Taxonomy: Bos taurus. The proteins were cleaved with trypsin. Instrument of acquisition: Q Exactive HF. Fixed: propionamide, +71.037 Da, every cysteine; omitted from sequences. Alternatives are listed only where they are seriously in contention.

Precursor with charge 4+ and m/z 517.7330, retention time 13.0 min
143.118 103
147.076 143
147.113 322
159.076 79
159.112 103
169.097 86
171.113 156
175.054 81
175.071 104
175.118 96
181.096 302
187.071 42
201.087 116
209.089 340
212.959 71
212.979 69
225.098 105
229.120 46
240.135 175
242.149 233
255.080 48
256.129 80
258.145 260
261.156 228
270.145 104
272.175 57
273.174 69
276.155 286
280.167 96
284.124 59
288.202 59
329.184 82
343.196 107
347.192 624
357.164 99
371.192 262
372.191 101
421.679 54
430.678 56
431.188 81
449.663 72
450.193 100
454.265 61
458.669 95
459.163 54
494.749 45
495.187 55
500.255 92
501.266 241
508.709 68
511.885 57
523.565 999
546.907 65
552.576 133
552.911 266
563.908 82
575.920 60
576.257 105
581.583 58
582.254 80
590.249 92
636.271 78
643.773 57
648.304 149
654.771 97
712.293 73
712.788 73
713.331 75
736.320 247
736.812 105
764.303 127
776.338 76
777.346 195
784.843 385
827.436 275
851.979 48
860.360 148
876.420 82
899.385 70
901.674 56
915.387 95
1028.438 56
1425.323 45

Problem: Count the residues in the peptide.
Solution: A total of 19 residues.

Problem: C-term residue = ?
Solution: K, lysine.

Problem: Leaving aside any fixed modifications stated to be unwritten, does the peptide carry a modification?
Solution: No, none.

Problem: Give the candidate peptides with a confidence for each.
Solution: EPVSSPGEEKEGEHADENK
Conf.: 99%

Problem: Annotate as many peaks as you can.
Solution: 147.113: y1+ | 261.156: y2+ | 576.257: y5+ | 713.331: y6+ | 357.164: y6++ | 421.679: y7++ | 899.385: y8+ | 450.193: y8++ | 1028.438: y9+ | 736.320: y13++ | 784.843: y14++ | 523.565: y14+++ | 552.576: y15+++ | 581.583: y16+++ | 372.191: y3-H2O+ | 776.338: y14-NH3++ | 209.089: b2-H2O+ | 284.124: int. PGE | 371.192: int. PVSS
Probably co-isolated: ASVEM(+15.99)PEQK (2+), giving 159.076: b2+ | 258.145: b3+ | 501.266: y4+ | 648.304: y5+ | 777.346: y6+